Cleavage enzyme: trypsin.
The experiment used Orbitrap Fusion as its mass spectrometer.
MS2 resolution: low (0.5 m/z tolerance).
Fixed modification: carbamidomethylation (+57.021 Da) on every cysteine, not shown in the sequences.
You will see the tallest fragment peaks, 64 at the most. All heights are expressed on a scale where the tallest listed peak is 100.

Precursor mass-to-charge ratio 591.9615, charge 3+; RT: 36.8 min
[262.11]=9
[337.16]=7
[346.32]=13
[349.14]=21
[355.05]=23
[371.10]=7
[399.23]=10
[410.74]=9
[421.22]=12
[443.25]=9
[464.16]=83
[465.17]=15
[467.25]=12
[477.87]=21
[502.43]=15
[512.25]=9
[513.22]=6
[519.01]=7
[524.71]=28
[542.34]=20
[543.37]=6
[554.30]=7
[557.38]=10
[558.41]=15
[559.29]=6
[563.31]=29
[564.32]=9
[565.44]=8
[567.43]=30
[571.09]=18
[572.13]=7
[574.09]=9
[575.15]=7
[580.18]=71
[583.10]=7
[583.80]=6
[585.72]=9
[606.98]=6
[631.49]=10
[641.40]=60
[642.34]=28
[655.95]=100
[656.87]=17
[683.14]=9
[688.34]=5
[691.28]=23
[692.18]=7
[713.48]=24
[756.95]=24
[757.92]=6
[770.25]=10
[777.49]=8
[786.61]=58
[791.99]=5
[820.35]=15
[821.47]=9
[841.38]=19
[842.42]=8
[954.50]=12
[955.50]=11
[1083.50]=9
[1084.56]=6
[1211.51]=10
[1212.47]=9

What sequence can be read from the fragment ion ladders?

The precursor m/z of 591.9615 at charge 3+ translates to a neutral mass of 1772.863 Da.

We read the y series from the C-terminus, starting from water plus a proton (19.018):
y2 262.11: +243.09 = a gap that could be D + K/Q, or E + N, or G + W, or R + S
y3 349.14: +87.03 = S
y4 464.16: +115.02 = D
y5 563.31: +99.15 = V
y6 691.28: +127.97 = K/Q
y7 820.35: +129.07 = E
Spacing between the final y ion and MH+: 953.52 = a gap (residues unknown)

b series, read from the N-terminus, beginning at a proton (1.007):
b? 399.23: +398.22 = a gap (residues unknown)
b? 512.25: +113.02 = L/I
b? 641.40: +129.15 = E
b? 770.25: +128.85 = E
b? 841.38: +71.13 = A
b? 954.50: +113.12 = L/I
b? 1083.50: +129.00 = E
b? 1211.51: +128.01 = K/Q

So far the sequence reads [398.22]LEEALE(K/Q)VDS[243.09], with masses in place of the unread parts. Leu and Ile weigh the same, so both are written L.

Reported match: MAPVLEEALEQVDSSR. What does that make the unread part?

398.22: MAPV, 398.199 by calculation
243.09: SR, 243.133 by calculation
Total: 1772.861 Da calculated, 1772.863 Da from the precursor.

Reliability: firm
Annotated peaks:
655.95 b12^2+
464.16 y4
641.40 b6
786.61 y14^2+
567.43 y10^2+
563.31 y5
642.34 b6 13C
713.48 b13^2+
756.95 b14^2+
691.28 y6
349.14 y3
477.87 b9^2+
542.34 b10^2+
841.38 b8
558.41 y10-H2O^2+
465.17 y4 13C
820.35 y7
346.32 y6^2+
421.22 b8^2+
954.50 b9
467.25 y8^2+
399.23 b4
770.25 b7
1211.51 b11
1083.50 b10
564.32 y5 13C
821.47 y7 13C
1212.47 b11 13C
262.11 y2
512.25 b5
410.74 y7^2+
777.49 y14-H2O^2+
842.42 b8 13C
692.18 y6 13C
371.10 a4
1084.56 b10 13C
688.34 y12^2+